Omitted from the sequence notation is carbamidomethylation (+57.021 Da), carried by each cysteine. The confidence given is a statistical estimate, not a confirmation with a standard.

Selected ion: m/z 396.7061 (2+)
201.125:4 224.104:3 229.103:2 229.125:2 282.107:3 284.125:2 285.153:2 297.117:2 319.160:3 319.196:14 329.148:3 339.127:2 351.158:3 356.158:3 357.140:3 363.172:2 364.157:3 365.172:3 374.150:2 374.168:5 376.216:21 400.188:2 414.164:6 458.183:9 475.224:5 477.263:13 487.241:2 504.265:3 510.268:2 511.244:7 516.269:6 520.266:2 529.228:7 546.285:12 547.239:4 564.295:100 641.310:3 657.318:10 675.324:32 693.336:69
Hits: {"VESTGTAK": "99%"}
PTMs: none
Elemental formula: C32H57N9O14
Share of listed intensity explained: 69%
Taxon: Bos taurus
Observed mass: 791.398 Da
Termini: one end was not made by the enzyme
Fragment annotation:
564.295 y6
693.336 y7
675.324 y7-18
376.216 y4
319.196 y3
477.263 y5
546.285 y6-18
201.125 a2

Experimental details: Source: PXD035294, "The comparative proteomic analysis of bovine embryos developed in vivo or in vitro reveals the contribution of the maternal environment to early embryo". This one is from Bos taurus. Experimental condition: material: pool of 4 embryos; time: 8-12 cell stage. Digestion protease: trypsin. The mass spectrometer used for acquisition was timsTOF.